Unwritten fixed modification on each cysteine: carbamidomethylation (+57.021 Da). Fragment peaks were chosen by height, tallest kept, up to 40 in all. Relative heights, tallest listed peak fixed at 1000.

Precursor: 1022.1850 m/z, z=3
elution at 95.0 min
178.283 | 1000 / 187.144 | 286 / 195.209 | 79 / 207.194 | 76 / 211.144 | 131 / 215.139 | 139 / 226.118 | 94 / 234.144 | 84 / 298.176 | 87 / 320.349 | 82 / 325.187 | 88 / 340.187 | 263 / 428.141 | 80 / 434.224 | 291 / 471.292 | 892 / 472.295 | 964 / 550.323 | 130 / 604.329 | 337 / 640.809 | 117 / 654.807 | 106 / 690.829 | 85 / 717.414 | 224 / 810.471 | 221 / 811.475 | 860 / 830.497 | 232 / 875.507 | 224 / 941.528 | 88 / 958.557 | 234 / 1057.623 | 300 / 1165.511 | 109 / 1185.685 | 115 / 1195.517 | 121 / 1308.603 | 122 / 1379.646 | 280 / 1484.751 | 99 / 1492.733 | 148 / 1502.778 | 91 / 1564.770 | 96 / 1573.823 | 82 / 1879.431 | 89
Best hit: TLTFCQGSHYLAIASDNGAVQLLGIEASK [fairly confident, 90%]
Error: -0.1 ppm | Intensity explained: 36% | Protein match: Phosphoinositide 3-kinase regulatory subunit 4 (PIK3R4, Q99570) | Precursor neutral mass: 3063.533 Da | Order not fixed by the main ion series: T1-L2, T3-Y10, A14-N17, G18-A19, G24-I25, E26-A27, S28-K29
Peaks accounted for:
a2 187.144
b2 215.139
y2 234.144
b3-H2O 298.176
y4 434.224
y6 604.329
b11++ 654.807
y7 717.414
y8 830.497
y9-NH3 941.528
y9 958.557
y10 1057.623
y12 1185.685
b10 1195.517
b11 1308.603
b12 1379.646
y15-NH3 1484.751
b13 1492.733

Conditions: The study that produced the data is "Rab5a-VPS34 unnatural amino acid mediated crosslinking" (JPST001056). Source species: Homo sapiens. Recombinant Rab5a(Q79L, S84BrCO6K)-GTP incubated with VPS34 or complex II; crosslinked product excised from SDS-PAGE gel (~126 kDa), in-gel digested; LC-MS/MS on Orbitrap Fusion Lumos for crosslink identification. Recorded for this sample: material: SDS-PAGE gel band of crosslinked product (~126 kDa); treatment: crosslinking with Rab5a(Q79L)-GTP carrying BrCO6K at position 84; crosslinking partner: VPS34 complex II. For digestion, trypsin was used. Spectra from Orbitrap Fusion Lumos.